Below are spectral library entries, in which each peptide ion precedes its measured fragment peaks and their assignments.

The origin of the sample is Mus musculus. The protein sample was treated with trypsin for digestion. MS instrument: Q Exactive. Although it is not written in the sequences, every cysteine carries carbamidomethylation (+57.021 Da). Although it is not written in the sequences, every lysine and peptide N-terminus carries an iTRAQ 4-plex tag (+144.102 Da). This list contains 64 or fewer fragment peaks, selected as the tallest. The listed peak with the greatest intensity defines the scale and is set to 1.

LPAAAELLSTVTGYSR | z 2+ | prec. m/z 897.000
110.071   0.15
120.081   0.42
136.076   0.34 Imm-Y
141.102   0.15
145.108   1.00 intact tag
159.092   0.11
163.119   0.10
169.097   0.25
175.119   0.37 y1
183.149   0.08
197.128   0.11
201.123   0.10
212.103   0.09
215.139   0.12
228.182   0.09
229.118   0.31
230.198   0.31 a1
240.134   0.40 int(PAA)
244.093   0.11
258.193   0.41 b1
274.151   0.09
284.139   0.09
291.215   0.57
308.159   0.12
311.171   0.21 int(PAAA)
312.155   0.19
326.170   0.13
340.150   0.33
403.195   0.13
404.299   0.11
426.283   0.30 b3
440.214   0.30 int(PAAAE)
451.246   0.42
469.192   0.27
482.234   0.09 y4
497.321   0.17 b4
535.261   0.14
553.297   0.18 int(PAAAEL)
566.256   0.09 y5-NH3
568.358   0.09 b5
583.282   0.15 y5
630.328   0.13
630.389   0.12
631.398   0.12
637.322   0.12
665.314   0.21
666.382   0.10
697.400   0.16 b6
734.377   0.67
762.393   0.13
783.401   0.11 y7
833.450   0.09
834.454   0.11
870.431   0.31 y8
983.515   0.30 y9
1096.599   0.31 y10
1225.644   0.20 y11
1296.680   0.28 y12
1367.715   0.19 y13
1438.753   0.11 y14
1517.805   0.09 y15-H2O
1518.789   0.09 y15-NH3
1535.807   0.91 y15
1648.887   0.21
Match confidence: very strong

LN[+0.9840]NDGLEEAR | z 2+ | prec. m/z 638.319
102.055   0.05 Imm-E
110.071   0.13
120.081   0.05
136.076   0.13
145.108   0.53 intact tag
158.092   0.18 y1-NH3
163.118   0.10
175.119   0.62 y1
218.162   0.06
228.183   0.05
229.129   0.09 y2-NH3
230.077   0.06 int(N[+0.9840]N)
230.198   0.14 a1
232.141   0.04
246.156   0.69 y2
258.193   0.17 b1
260.137   0.12
276.204   0.13
291.215   0.34
301.236   0.05
331.210   0.04
340.161   0.06
359.204   0.13
373.220   0.44 b2
375.198   0.17 y3
436.273   0.04
438.283   0.10
478.279   0.06
487.215   0.06 y4-NH3
487.263   0.06 b3
495.270   0.05
504.243   0.06 y4
506.274   0.08
538.299   0.06
539.330   0.13
574.334   0.04
589.344   0.05
591.309   0.04
601.349   0.10
602.290   0.17 b4
621.302   0.09
629.320   0.05
630.313   0.05
657.321   0.04 y6-NH3
659.313   0.15 b5
674.347   1.00 y6
744.398   0.08 a6
772.403   0.13 b6
778.318   0.04
789.375   0.13 y7
810.458   0.05
886.393   0.13 y8-NH3
901.443   0.16 b7
903.416   0.81 y8
972.439   0.05
973.425   0.05
1000.429   0.05 y9-H2O
1001.415   0.13 y9-NH3
1018.443   0.60 y9
1030.479   0.08 b8
1113.520   0.06
1114.503   0.07
1130.575   0.10
1131.532   0.63
Match confidence: very strong

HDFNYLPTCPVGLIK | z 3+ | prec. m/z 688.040
110.071   0.40 Imm-H
120.081   0.23 Imm-F
133.043   0.13 Imm-C(cam)
136.076   0.51 Imm-Y
145.108   0.48 intact tag
159.092   0.12
163.119   0.64
169.133   0.16
175.119   0.31
197.128   0.11
202.130   0.09
216.182   0.09
228.182   0.10
244.177   0.19
246.156   0.21
258.193   0.14
291.215   1.00 y1
301.199   0.13
303.177   0.33
323.729   0.14
329.193   0.13
337.724   0.12
384.236   0.10
387.260   0.14
388.268   0.21
397.194   0.12 b2
402.247   0.15
404.299   0.43 y2
409.221   0.26
422.778   0.17
461.209   0.09
462.283   0.15
487.301   0.20
494.310   0.13
501.316   0.09
518.232   0.14
522.305   0.22
546.277   0.12
557.305   0.09
561.274   0.11
574.405   0.28 y4
576.326   0.31
587.353   0.15
589.270   0.28
621.352   0.10
647.364   0.34
658.307   0.38 b4
674.444   0.09
675.319   0.13
678.373   0.28
770.529   0.22 y6
774.390   0.10
791.457   0.14
793.375   0.14 a5
821.370   0.34 b5
873.455   0.09
889.452   0.09
934.454   0.14 b6
973.603   0.10
976.484   0.17
1073.571   0.10
1088.592   0.10
1089.583   0.12
1229.657   0.14
Match confidence: very strong

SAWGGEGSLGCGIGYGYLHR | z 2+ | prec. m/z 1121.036
110.071   0.39 Imm-H
136.076   0.14 Imm-Y
138.055   0.09
145.108   0.28 intact tag
147.212   0.06
155.093   0.10
156.077   0.06
159.091   0.22 Imm-W
175.119   0.78 y1
187.071   0.07 int(GE)
204.146   0.24 a1
216.605   0.07
228.123   0.06
232.141   0.87 b1
244.178   0.07
251.151   0.14 int(LH)
252.145   0.25
255.734   0.06
275.184   0.41 a2
278.126   0.10
285.167   0.07 b2-H2O
295.151   0.46 y2-NH3
303.178   1.00 b2
312.177   0.30 y2
336.520   0.07
360.170   0.08
368.530   0.06
408.235   0.11 y3-NH3
445.268   0.08
453.234   0.06
461.263   0.91 a3
489.257   0.40 b3
499.233   0.08
509.232   0.10
526.267   0.11
546.277   0.45 b4
580.253   0.08
603.299   0.33 b5
628.317   0.14 y5-NH3
645.345   0.29 y5
667.387   0.09
691.317   0.11
704.349   0.12 a6
709.964   0.07
720.449   0.17
732.344   0.34 b6
762.180   0.09
765.461   0.08
766.455   0.24
789.365   0.19 b7
808.414   0.16 y6
848.406   0.21 y16++
858.388   0.21 b8-H2O
862.522   0.09
865.430   0.42 y7
876.395   0.16 b8
1035.538   0.28 y9
1178.539   0.09 y10-NH3
1252.588   0.30 y11
1269.430   0.07
1366.678   0.10
1509.733   0.17 y14
1567.915   0.08
1752.811   0.13 y17
Match confidence: very strong

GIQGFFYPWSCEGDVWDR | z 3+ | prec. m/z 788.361
105.066   0.04
119.049   0.04
120.081   0.45 Imm-F
125.071   0.15
130.065   0.16
133.043   0.05 Imm-C(cam)
136.076   0.79 Imm-Y
145.109   0.05 intact tag
155.082   0.05
158.092   0.06 y1-NH3
159.092   0.29 Imm-W
175.119   0.56 y1
178.210   0.04
202.130   0.11 b1
227.103   0.05
228.134   0.04
242.114   0.05
248.070   0.07 int(SC)
256.144   0.31 int(PW-CO)
258.160   0.03
273.119   0.06 y2-NH3
284.139   0.24 int(PW)
287.219   0.14 a2
290.079   0.05 int(CE)
290.146   0.09 y2
291.215   0.06
315.214   0.20 b2
327.203   0.07
332.241   0.04
333.155   0.04 int(QGF)
371.171   0.09 int(PWS)
415.278   0.07 a3
442.172   0.05
443.273   0.36 b3
459.198   0.08 y3-NH3
462.128   0.06 int(CEGD)
472.299   0.03 a4
476.225   0.17 y3
500.295   0.78 b4
531.150   0.04
542.273   0.04
549.161   0.05
575.293   0.48 y4
602.341   0.03
619.369   0.61 a5
628.359   0.05
646.365   0.04
647.363   1.00 b5
675.341   0.04
690.319   0.05 y5
741.437   0.05
747.342   0.31 y6
766.437   0.33 a6
794.432   0.76 b6
858.372   0.04 y7-H2O
876.384   0.18 y7
929.501   0.12 a7
957.495   0.20 b7
969.546   0.06
1036.416   0.18 y8
1105.432   0.04 y9-H2O
1123.446   0.51 y9
1309.524   0.12 y10
1406.579   0.13 y11
Match confidence: very strong